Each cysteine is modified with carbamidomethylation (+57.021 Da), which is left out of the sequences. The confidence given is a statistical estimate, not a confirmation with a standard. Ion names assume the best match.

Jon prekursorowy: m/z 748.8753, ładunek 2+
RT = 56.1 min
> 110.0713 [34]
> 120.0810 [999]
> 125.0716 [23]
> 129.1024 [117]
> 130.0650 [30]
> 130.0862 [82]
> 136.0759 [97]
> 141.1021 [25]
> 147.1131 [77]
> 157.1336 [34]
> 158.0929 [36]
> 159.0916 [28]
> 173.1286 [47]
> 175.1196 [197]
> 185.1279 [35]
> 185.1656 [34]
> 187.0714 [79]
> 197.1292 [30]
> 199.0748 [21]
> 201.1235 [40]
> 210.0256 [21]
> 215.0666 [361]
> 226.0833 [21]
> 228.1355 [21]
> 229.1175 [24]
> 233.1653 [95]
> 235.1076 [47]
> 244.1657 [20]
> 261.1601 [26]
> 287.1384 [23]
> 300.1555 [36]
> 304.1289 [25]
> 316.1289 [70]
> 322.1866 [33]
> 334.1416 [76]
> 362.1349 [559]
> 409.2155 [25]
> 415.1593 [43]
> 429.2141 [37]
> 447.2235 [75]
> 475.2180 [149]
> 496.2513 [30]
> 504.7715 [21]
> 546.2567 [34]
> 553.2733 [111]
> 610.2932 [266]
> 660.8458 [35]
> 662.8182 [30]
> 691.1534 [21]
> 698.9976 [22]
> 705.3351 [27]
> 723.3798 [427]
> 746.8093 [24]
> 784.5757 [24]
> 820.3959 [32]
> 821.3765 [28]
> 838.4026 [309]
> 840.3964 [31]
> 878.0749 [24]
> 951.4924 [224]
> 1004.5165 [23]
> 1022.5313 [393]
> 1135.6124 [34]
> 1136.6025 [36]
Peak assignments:
175.12: y1
322.19: y2
409.22: y3
496.25: y4
553.27: y5
610.29: y6
723.38: y7
838.40: y8
951.49: y9
1022.53: y10
1135.61: y11
215.07: b2
362.13: b3
475.22: b4
546.26: b5
158.09: y1-17
820.40: y8-18
821.38: y8-17
1004.52: y10-18
187.07: a2
334.14: a3
447.22: a4
157.13: internal IA-28
185.13: internal IA
201.12: internal LD-28
228.14: internal LGG
229.12: internal LD
233.17: internal FI-28
235.11: internal SF
261.16: internal FI
300.16: internal ALD
120.08: F immonium
First choice: [Acetyl]-GDFIALDLGGSSFR
Match confidence: 99%
PTMs: acetylation on the N-terminus
Elemental formula: C67H101N17O22
Calculated monoisotopic mass: 1495.7307 Da
Explained intensity: 80%
Bonds covered: 12 of 13
Protein: Hexokinase-1 (HK1, P19367)
Observed mass: 1495.736 Da

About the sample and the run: Derived from Homo sapiens. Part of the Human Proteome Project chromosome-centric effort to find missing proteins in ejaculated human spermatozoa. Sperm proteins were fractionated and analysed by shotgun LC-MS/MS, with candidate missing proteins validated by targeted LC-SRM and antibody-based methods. Experimental condition: material: ejaculated spermatozoa. Digestion enzyme: trypsin. Precursors were fragmented using HCD.